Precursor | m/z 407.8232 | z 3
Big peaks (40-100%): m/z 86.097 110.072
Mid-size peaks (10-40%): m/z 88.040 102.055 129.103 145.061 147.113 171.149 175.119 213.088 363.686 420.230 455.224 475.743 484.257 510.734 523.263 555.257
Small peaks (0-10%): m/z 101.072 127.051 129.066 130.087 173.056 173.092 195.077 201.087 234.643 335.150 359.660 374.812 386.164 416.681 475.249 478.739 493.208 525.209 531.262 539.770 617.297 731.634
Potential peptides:
1) DGGC(cam)NHM(ox)VC(cam)R, probability 99%
Elemental formula: C44H72N18O17S3 | Precursor error: -0.6 ppm | Share of listed intensity explained: 25% | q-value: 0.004 | Protein: E3 ubiquitin-protein ligase ARIH1 (ARIH1, Q9Y4X5)
Peaks accounted for: 175.119 y1, 335.150 y2, 359.660 y5^2+, 416.681 y6^2+, 525.209 y8^2+, 173.056 b2, 493.208 y8-64^2+, 88.040 a1, 145.061 a2, 110.072 imm H

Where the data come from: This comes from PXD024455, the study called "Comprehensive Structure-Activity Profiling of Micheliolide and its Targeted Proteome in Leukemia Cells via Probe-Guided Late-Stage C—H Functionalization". Organism of origin: Homo sapiens. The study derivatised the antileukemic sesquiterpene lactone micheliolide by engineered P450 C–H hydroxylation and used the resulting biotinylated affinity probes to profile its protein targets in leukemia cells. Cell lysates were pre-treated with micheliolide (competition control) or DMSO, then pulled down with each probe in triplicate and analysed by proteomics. Conditions of this sample: strain: M9-ENL1; material: cell lysate; extract: neutravidin pull-down with biotinylated micheliolide probe. Proteolytic enzyme: trypsin. The mass spectrometer used was Q Exactive Plus, with HCD as the fragmentation method.